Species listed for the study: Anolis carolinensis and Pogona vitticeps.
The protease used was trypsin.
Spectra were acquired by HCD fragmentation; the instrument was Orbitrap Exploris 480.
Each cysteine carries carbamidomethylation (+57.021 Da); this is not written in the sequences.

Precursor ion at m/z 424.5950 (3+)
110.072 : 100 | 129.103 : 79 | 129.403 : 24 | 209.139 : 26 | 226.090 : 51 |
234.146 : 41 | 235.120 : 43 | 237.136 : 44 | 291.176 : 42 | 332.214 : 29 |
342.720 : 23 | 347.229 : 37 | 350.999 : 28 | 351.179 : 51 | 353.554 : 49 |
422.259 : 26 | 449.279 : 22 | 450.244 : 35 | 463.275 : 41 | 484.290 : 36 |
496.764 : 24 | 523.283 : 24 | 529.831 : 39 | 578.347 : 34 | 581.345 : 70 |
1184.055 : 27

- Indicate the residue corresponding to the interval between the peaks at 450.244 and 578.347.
  Here the gap is 128.103, a match for lysine (K) with its residue mass of 128.095.

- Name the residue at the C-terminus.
  K, that is, lysine.

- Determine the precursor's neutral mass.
  Evaluating 3 × (m/z − 1.00728) gives 1270.763 Da.

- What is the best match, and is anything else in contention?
  GGVHVKLPHLSK [very high]

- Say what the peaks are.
  234.146 is y2 | 347.229 is y3 | 484.290 is y4 | 581.345 is y5 | 291.176 is y5^2+ | 529.831 is y9^2+ | 353.554 is y9^3+ | 351.179 is b4 | 450.244 is b5 | 578.347 is b6 | 463.275 is b9^2+ | 129.103 is y1-18 | 209.139 is int(VH-28) | 235.120 is int(PH) | 237.136 is int(VH) | 110.072 is immonium H